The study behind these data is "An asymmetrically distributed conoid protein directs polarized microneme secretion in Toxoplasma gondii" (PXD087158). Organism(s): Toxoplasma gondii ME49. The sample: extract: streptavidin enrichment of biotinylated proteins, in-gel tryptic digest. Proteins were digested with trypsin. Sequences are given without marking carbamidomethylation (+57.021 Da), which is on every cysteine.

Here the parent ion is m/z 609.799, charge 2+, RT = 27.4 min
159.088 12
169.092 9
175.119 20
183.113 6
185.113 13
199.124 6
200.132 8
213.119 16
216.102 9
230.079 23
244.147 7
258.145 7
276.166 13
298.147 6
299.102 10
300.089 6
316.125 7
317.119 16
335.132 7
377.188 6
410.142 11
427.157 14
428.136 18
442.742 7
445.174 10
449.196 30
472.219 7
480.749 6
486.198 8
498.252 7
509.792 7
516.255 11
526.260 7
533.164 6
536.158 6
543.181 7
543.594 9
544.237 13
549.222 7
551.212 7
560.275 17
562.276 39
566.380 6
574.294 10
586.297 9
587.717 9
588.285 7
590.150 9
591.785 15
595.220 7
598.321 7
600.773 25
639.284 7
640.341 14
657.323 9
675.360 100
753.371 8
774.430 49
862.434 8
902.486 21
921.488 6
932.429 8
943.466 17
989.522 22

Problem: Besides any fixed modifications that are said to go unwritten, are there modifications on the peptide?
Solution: No, none.

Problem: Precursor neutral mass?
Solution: 1217.583 Da, i.e. (m/z − 1.00728) × 2.

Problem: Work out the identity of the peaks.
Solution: 175.119 y1; 449.196 y3; 562.276 y4; 675.360 y5; 774.430 y6; 902.486 y7; 989.522 y8; 230.079 b2; 445.174 b4; 544.237 b5; 657.323 b6; 299.102 b3-H2O; 427.157 b4-H2O; 428.136 b4-NH3; 753.371 b7-NH3

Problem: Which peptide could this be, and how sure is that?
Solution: DNSQVLINCR 99%

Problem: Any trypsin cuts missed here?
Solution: Zero.

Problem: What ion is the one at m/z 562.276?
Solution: m/z 562.276 is due to y4, that is, the last 4 residues (INCR), charge 1+.

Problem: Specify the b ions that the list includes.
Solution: b2, b4, b5 and b6.

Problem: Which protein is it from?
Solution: Small nuclear ribonucleoprotein Sm D2 (TGME49_270830, S8F4P0), residues 80 to 89.